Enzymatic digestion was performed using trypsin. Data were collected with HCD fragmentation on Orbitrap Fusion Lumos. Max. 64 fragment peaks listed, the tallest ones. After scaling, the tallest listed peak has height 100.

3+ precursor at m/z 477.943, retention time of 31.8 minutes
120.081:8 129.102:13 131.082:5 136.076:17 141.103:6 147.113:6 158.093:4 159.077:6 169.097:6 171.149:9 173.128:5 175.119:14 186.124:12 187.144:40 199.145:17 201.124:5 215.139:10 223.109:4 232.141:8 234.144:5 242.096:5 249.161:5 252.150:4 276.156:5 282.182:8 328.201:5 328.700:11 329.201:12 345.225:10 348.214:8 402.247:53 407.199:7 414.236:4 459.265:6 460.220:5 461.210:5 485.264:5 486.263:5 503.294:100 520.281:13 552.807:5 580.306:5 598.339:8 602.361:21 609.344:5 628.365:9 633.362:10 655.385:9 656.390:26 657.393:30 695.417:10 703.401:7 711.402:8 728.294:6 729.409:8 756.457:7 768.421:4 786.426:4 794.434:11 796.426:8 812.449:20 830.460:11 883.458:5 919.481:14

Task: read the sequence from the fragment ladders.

Precursor record: m/z 477.943 | charge 3+ | neutral mass 1430.807 Da.

The y series is read from the C-terminus and starts from water plus a proton (19.018):
y1 175.119: +156.101 = R
y2 232.141: +57.022 = G
y3 345.225: +113.084 = L/I
y4 402.247: +57.022 = G
y5 503.294: +101.047 = T
y6 602.361: +99.067 = V
y7 703.401: +101.040 = T
y9 919.481: +216.080 = a gap that may be D + T, or E + S (this step gives no order)
Last y -> MH+ (whole peptide): 512.33 = residues left unassigned

b ladder (N-terminus first), start = proton (1.007):
b2 215.139: +214.132 = a gap that may be L/I + T (this step gives no order)
b? 628.365: +413.226 = residues left unassigned
b? 729.409: +101.044 = T
b? 830.460: +101.051 = T

Between the cleavages of b 215.139 and y 919.481, by the precursor mass: 298.20 = residues left unassigned
Between the cleavages of b 628.365 and y 919.481, by the precursor mass: 115.02 = D

These steps get as far as [214.132][298.20]DTTVTGLGR, leaving the gaps open. I and L are not distinguished.

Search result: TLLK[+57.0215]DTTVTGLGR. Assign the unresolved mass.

TL accounts for the 214.132 gap (calc. 214.132).
LK[+57.0215] accounts for the 298.20 gap (calc. 298.200).
Calculated mass 1430.809 Da; observed 1430.807 Da.

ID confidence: fairly high
Identified fragments: 175.119: y1+ | 232.141: y2+ | 345.225: y3+ | 402.247: y4+ | 503.294: y5+ | 252.150: y5++ | 602.361: y6+ | 703.401: y7+ | 919.481: y9+ | 552.807: y10++ | 609.344: y11++ | 215.139: b2+ | 628.365: b5+ | 729.409: b6+ | 830.460: b7+ | 158.093: y1-NH3+ | 328.201: y3-NH3+ | 486.263: y5-NH3+ | 711.402: b6-H2O+ | 812.449: b7-H2O+ | 187.144: a2+ | 131.082: int TG-CO | 159.077: int TG | 173.128: int TV-CO | 201.124: int TV | 414.236: int LK[+57.0215]D